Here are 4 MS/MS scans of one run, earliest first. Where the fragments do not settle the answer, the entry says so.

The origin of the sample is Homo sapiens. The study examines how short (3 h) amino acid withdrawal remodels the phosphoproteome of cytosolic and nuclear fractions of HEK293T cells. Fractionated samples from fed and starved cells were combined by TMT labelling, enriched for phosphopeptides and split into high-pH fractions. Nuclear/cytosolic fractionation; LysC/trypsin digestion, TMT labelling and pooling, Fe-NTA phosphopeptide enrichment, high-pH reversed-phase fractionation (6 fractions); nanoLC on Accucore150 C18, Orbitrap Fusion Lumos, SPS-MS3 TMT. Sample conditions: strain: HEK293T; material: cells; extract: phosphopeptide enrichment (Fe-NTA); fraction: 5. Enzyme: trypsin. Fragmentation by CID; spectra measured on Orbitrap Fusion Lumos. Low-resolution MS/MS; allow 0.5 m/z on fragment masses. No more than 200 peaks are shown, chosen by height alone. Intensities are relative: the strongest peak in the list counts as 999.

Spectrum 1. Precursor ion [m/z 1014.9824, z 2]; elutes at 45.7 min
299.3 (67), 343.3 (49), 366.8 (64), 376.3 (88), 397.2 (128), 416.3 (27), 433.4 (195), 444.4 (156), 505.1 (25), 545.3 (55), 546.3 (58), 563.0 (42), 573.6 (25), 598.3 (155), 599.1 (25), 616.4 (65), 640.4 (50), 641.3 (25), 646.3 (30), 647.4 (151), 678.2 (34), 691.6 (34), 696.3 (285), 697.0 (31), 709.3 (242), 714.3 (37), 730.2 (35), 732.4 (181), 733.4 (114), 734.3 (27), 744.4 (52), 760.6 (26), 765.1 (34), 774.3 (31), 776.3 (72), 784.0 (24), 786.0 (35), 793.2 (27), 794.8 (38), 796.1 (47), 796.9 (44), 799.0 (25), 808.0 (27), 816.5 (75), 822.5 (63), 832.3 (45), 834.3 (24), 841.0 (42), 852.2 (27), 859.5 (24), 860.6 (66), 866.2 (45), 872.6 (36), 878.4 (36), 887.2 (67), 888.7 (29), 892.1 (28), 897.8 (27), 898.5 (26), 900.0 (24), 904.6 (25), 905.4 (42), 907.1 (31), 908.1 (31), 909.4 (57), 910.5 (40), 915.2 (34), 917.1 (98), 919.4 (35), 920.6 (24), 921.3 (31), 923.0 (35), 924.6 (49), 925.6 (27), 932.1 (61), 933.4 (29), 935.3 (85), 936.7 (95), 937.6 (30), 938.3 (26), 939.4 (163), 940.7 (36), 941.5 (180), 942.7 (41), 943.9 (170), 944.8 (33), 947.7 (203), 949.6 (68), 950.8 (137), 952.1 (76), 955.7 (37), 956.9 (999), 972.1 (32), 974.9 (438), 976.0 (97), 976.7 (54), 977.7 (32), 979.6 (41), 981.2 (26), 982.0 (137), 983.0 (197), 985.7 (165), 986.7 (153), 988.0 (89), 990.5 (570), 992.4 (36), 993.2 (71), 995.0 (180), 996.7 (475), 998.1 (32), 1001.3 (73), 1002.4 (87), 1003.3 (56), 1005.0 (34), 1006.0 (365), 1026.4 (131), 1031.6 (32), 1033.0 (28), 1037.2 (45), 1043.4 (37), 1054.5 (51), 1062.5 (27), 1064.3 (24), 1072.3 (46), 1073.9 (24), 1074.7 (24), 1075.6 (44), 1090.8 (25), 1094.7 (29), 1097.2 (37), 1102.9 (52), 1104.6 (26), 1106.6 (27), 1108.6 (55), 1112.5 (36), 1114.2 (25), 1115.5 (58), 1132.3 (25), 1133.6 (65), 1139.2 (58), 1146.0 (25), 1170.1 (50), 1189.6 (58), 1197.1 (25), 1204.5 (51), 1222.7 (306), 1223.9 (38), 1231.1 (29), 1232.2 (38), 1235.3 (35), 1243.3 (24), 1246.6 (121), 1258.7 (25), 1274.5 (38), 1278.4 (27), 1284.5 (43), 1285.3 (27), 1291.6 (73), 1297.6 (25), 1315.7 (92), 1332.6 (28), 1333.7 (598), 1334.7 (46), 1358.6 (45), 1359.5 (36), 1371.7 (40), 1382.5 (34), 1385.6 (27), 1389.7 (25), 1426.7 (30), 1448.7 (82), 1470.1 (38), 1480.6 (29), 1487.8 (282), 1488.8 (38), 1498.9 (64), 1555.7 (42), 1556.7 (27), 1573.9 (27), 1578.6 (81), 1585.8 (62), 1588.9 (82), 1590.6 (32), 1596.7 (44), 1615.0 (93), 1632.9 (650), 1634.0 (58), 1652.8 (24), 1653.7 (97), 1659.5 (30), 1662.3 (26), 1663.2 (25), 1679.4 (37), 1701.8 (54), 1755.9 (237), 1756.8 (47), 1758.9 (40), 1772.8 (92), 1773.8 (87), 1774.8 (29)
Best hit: (tmt)-S(ph)PSDSGYSYETIGK(tmt)
Match confidence: almost certain, 98%
Elemental formula: C80[13C]8H136N17[15N]2O33P; Mass error: +0.4 ppm; Residues the ladder does not order: P2-S3, Y9-E10
Ions assigned: 1632.9 -> y13, 1333.7 -> y10, 1006.0 -> precursor-H2O²⁺, 696.3 -> b4, 433.4 -> y2, 939.4 -> y6, 598.3 -> b4-H3PO4, 647.4 -> y4, 1026.4 -> y7, 397.2 -> b1, 1246.6 -> y9, 1653.7 -> b13, 1315.7 -> y10-H2O, 376.3 -> y1, 1448.7 -> y11, 1578.6 -> b12-H2O, 1189.6 -> y8, 1634.0 -> y13 iso1, 546.3 -> y3, 1334.7 -> y10 iso1, 1596.7 -> b12, 1284.5 -> b10-H3PO4, 1555.7 -> b13-H3PO4, 905.4 -> b7-H3PO4, 992.4 -> b8-H3PO4, 1382.5 -> b10, 678.2 -> b4-H2O, 1285.3 -> b10-H3PO4 iso1, 1556.7 -> b13-H3PO4 iso1, 1385.6 -> b11-H3PO4, 599.1 -> b4-H3PO4 iso1

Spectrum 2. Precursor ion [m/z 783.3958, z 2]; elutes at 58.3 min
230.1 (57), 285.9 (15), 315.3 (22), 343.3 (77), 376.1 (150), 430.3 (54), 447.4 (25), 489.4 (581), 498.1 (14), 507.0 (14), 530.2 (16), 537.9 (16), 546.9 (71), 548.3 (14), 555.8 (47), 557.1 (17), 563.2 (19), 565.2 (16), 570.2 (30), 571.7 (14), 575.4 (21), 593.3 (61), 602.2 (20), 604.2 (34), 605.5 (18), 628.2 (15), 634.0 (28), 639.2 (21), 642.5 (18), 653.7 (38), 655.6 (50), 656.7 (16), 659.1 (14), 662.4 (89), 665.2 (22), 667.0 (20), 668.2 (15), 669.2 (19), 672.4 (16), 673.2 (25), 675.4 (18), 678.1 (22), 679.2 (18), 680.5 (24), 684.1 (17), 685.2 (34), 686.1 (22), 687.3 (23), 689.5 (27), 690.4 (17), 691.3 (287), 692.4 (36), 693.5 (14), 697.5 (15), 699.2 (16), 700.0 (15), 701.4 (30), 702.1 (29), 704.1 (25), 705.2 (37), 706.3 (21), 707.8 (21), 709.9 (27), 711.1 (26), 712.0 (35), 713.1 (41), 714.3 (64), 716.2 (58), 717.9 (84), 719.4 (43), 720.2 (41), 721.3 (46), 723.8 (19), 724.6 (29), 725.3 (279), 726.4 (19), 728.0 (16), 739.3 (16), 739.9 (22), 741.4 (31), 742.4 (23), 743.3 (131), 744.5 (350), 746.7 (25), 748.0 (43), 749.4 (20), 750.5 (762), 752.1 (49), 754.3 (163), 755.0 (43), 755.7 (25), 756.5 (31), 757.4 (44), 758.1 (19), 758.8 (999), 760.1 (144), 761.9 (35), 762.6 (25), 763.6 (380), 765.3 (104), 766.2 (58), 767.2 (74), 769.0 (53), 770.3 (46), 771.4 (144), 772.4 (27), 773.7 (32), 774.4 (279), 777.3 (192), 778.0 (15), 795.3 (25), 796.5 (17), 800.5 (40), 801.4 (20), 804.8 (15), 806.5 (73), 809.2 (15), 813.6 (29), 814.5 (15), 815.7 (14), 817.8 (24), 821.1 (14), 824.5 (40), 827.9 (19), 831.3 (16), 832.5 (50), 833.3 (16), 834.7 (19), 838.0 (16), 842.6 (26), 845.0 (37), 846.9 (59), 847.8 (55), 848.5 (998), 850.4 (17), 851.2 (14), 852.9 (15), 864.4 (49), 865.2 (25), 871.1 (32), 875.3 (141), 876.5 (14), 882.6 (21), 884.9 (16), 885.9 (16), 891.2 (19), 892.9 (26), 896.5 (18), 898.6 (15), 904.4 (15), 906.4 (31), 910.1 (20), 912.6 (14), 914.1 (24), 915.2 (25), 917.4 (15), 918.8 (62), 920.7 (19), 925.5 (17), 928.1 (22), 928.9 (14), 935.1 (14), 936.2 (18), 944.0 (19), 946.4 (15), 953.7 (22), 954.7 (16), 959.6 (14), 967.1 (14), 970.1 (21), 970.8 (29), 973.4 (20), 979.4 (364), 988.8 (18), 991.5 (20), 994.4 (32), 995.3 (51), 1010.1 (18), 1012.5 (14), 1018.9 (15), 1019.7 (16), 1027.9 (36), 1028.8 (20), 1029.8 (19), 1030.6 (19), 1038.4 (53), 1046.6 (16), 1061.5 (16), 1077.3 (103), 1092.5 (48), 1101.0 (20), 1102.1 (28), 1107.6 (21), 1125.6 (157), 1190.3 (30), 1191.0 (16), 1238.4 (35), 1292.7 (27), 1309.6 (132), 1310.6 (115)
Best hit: (tmt)-LSYS(ph)DSDLK(tmt)
Match confidence: highly likely, 90%
Other contenders: (tmt)-LSYSDS(ph)DLK(tmt) (less likely, 10%)
Too few site-determining ions to place the modification firmly.
Elemental formula: C60[13C]8H111N12[15N]2O25P; Mass error: -1.3 ppm; Residues the ladder does not order: none
Ions assigned, assuming the first: 489.4 -> y2, 979.4 -> b7-H3PO4, 691.3 -> y4, 774.4 -> precursor-H2O²⁺, 777.3 -> b5-H3PO4, 1125.6 -> y8-H3PO4, 376.1 -> y1, 760.1 -> b4, 875.3 -> b5 or y6-H3PO4, 1077.3 -> b7, 662.4 -> b4-H3PO4, 343.3 -> b1, 593.3 -> b3, 430.3 -> b2, 1038.4 -> y7-H3PO4, 864.4 -> b6-H3PO4, 1092.5 -> b8-H3PO4, 692.4 -> y4 iso1, 604.2 -> y3, 315.3 -> a1

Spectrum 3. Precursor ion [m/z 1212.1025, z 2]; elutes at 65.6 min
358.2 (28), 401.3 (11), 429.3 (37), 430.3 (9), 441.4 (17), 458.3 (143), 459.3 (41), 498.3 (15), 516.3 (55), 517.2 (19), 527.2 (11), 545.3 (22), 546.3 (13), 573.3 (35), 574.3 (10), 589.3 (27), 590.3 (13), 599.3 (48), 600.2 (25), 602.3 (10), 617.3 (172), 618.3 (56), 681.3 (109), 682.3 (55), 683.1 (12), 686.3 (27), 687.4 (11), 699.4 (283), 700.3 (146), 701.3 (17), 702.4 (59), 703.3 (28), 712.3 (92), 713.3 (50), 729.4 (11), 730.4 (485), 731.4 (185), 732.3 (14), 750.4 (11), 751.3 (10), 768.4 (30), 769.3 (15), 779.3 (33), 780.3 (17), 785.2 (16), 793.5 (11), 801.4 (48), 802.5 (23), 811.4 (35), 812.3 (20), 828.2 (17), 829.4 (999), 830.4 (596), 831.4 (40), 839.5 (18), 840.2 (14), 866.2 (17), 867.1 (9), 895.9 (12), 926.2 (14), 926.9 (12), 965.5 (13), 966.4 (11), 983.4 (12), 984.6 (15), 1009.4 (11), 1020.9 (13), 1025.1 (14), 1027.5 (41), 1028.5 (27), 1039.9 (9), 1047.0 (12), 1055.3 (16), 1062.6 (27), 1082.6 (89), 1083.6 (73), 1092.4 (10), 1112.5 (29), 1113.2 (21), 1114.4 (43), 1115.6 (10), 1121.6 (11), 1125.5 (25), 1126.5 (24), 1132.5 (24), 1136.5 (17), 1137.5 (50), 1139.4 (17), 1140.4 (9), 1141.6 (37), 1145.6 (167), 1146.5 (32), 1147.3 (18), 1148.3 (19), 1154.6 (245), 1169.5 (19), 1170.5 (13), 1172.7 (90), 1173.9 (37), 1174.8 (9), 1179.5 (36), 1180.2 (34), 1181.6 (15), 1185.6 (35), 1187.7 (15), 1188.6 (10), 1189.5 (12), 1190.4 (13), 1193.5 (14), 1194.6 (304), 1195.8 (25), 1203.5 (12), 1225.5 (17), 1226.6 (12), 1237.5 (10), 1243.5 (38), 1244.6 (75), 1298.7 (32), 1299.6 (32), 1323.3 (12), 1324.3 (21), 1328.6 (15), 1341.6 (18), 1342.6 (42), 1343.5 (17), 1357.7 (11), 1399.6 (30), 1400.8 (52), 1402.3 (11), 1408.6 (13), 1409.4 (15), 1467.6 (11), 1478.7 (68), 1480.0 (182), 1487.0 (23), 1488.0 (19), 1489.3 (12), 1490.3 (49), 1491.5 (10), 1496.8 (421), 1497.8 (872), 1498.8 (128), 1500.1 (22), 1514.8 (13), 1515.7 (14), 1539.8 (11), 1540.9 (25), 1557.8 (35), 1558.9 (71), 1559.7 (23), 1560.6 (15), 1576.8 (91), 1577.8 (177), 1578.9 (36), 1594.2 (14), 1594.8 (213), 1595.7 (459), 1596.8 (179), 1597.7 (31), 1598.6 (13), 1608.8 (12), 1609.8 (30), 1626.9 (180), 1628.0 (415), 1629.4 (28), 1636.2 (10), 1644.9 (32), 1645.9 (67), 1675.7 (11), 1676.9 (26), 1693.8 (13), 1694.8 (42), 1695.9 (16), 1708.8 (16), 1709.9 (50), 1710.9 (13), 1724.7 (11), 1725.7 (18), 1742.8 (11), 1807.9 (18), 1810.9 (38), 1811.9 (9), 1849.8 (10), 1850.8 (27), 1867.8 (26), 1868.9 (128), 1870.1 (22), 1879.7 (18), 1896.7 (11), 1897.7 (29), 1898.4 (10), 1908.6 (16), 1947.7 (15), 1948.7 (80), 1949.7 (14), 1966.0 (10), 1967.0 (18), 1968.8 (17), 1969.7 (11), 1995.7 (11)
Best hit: (tmt)-GAASTLVPGVSETSAS(ph)PGSPSVR
Match confidence: about even, 55%
Other contenders: (tmt)-GAASTLVPGVSETSASPGS(ph)PSVR (about even, 45%)
Too few site-determining ions to place the modification firmly.
Ions assigned, assuming the first: 829.4 -> b7, 1497.8 -> y15, 830.4 -> b7 iso1, 730.4 -> b6, 1595.7 -> y17-H3PO4, 1496.8 -> y16-H3PO4, 699.4 -> y7, 1594.8 -> y16, 731.4 -> b6 iso1, 1626.9 -> b16-H3PO4, 1596.8 -> y17-H3PO4 iso1, 617.3 -> b5, 700.3 -> y7 iso1, 458.3 -> y4, 1498.8 -> y15 iso1, 681.3 -> y7-H2O, 712.3 -> b6-H2O, 1082.6 -> b10, 1083.6 -> b10 iso1, 702.4 -> a6, 618.3 -> b5 iso1, 516.3 -> b4, 713.3 -> b6-H2O iso1, 599.3 -> b5-H2O, 801.4 -> a7, 1342.6 -> y14-H3PO4, 459.3 -> y4 iso1, 1027.5 -> y11-H3PO4, 1243.5 -> y13-H3PO4, 429.3 -> b3, 811.4 -> b7-H2O, 1557.8 -> b15, 1298.7 -> b12, 1299.6 -> b12 iso1, 768.4 -> y8-H3PO4, 358.2 -> b2, 589.3 -> a5, 1028.5 -> y11-H3PO4 iso1, 1867.8 -> b19-H3PO4, 600.2 -> b5-H2O iso1, 1125.5 -> y11, 545.3 -> y5, 812.3 -> b7-H2O iso1, 517.2 -> b4 iso1, 839.5 -> y9-H3PO4, 1343.5 -> y14-H3PO4 iso1, 769.3 -> y8-H3PO4 iso1, 430.3 -> b3 iso1

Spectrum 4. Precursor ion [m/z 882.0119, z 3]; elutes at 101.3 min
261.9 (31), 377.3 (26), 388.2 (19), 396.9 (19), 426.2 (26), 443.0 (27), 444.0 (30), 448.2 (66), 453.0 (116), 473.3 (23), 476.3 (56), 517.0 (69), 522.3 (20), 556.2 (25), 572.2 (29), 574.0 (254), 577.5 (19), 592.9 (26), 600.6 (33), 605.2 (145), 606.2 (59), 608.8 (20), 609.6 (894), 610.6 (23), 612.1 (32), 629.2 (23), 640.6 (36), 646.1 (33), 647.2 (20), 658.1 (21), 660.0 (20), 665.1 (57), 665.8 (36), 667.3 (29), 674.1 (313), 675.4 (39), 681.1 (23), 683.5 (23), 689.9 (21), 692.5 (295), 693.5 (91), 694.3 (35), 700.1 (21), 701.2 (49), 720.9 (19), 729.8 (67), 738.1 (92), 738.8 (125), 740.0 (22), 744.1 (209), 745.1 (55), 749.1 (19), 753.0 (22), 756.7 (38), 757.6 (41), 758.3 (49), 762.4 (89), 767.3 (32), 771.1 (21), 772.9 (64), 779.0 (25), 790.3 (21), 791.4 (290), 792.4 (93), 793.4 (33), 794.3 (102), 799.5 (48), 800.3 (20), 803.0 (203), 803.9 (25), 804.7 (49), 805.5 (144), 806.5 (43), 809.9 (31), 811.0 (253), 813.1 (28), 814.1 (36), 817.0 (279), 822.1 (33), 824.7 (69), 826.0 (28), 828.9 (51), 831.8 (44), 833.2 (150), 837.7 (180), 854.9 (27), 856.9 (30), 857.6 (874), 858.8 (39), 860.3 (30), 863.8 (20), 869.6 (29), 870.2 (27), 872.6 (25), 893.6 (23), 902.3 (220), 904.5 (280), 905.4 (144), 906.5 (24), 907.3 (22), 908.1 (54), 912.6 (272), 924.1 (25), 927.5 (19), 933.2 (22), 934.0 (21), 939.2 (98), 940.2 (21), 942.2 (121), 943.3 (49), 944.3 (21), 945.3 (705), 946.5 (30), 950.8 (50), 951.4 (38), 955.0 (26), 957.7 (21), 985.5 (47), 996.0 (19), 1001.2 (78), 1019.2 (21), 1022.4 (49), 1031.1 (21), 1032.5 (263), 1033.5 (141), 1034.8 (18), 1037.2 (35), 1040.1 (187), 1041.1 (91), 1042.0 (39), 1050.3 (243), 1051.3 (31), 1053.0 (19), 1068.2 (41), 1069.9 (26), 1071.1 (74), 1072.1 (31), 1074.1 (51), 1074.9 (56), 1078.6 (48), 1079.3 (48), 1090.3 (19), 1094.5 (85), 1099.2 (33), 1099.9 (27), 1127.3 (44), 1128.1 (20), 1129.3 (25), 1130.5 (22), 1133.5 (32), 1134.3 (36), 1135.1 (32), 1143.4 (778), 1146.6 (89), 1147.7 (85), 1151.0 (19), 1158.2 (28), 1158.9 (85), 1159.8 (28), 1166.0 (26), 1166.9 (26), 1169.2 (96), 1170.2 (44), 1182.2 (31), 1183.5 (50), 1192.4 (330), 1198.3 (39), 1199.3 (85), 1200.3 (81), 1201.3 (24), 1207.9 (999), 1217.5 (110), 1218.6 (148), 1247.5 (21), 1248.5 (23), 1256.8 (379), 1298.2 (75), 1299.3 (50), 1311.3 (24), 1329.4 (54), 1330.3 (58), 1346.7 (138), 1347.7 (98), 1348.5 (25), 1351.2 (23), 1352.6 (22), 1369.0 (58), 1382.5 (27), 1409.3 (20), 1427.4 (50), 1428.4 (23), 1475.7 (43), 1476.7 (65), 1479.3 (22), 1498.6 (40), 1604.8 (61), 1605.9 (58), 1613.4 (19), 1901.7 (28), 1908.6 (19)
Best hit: (tmt)-FVEWLQNAEEES(ph)ES(ph)EGEEN
Match confidence: highly likely, 90%
Elemental formula: C103[13C]4H157N24[15N]O49P2; Mass error: -0.1 ppm; Residues the ladder does not order: F1-V2, S12-E13, S14-E17
Ions assigned: 1207.9 -> b18-H3PO4²⁺, 609.6 -> b8²⁺, 1143.4 -> b17-H3PO4²⁺, 1256.8 -> b18²⁺, 1192.4 -> b17²⁺, 674.1 -> b9²⁺, 791.4 -> b4, 904.5 -> b5, 1032.5 -> b6, 1050.3 -> b15-H3PO4²⁺, 902.3 -> b13-H3PO4²⁺, 744.1 -> y6, 803.0 -> b11²⁺, 1040.1 -> y8, 837.7 -> b12-H3PO4²⁺, 605.2 -> b3, 905.4 -> b5 iso1, 1033.5 -> b6 iso1, 1346.7 -> b9, 738.8 -> b10²⁺, 942.2 -> y8-H3PO4, 1217.5 -> b8, 794.3 -> b11-H2O²⁺ or b11-NH3²⁺, 1347.7 -> b9 iso1, 1169.2 -> y9, 792.4 -> b4 iso1, 1041.1 -> y8 iso1, 1146.6 -> b7, 1298.2 -> y10, 1604.8 -> b11, 606.2 -> b3 iso1, 1605.9 -> b11 iso1, 476.3 -> b2, 745.1 -> y6 iso1, 1329.4 -> y11-H3PO4, 1299.3 -> y10 iso1, 1427.4 -> y11, 943.3 -> y8-H3PO4 iso1, 1170.2 -> y9 iso1, 1475.7 -> b10, 646.1 -> y6-H3PO4, 261.9 -> y2, 1428.4 -> y11 iso1